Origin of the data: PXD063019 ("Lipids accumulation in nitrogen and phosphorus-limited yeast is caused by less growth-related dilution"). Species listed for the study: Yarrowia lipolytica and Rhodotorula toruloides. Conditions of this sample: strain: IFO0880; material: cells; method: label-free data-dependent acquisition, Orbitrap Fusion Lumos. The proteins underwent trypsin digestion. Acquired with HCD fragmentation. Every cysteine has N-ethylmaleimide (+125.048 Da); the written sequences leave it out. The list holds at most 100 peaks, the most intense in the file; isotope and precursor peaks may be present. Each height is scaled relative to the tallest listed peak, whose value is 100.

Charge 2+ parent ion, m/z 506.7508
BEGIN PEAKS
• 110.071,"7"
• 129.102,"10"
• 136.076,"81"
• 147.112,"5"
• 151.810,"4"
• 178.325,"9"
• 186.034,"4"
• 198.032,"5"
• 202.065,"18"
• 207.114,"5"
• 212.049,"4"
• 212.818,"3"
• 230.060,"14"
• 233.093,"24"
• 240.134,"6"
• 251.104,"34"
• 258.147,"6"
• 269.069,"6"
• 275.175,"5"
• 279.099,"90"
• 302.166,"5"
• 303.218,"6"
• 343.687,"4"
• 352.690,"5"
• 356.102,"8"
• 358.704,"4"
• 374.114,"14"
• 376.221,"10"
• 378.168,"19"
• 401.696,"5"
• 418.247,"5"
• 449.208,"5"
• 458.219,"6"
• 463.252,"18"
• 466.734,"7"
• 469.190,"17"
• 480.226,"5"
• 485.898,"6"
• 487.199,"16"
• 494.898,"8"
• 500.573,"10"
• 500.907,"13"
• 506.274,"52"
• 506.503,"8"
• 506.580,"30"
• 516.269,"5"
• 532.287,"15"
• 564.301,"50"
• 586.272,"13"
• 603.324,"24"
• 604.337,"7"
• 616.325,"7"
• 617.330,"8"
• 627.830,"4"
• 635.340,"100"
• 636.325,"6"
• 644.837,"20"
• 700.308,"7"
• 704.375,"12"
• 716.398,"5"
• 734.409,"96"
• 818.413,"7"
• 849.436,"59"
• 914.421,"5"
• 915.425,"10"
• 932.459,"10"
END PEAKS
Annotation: y6 at 635.340, y7 at 734.409, b2 at 279.099, imm. Y at 136.076, y8 at 849.436, y5 at 564.301, a2 at 251.104, b3 at 378.168, y4 at 463.252, y1-H2O at 129.102, y3 at 376.221, y6-H2O at 617.330, y2-NH3 at 258.147, b4 at 449.208, y7-H2O at 716.398, y1 at 147.112, y2 at 275.175, y7-H2O^2 at 358.704
Top hit: YDVATSTQK (confidence 99%)
PTMs: none; Chemical formula: C43H69N11O17; Calculated monoisotopic mass: 1011.4873 Da; Error: -0.2 ppm; Share of listed intensity explained: 55%; Bond coverage: 8 of 8; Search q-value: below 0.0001; Specificity: one end was not made by the enzyme; Stretches of unproven order: none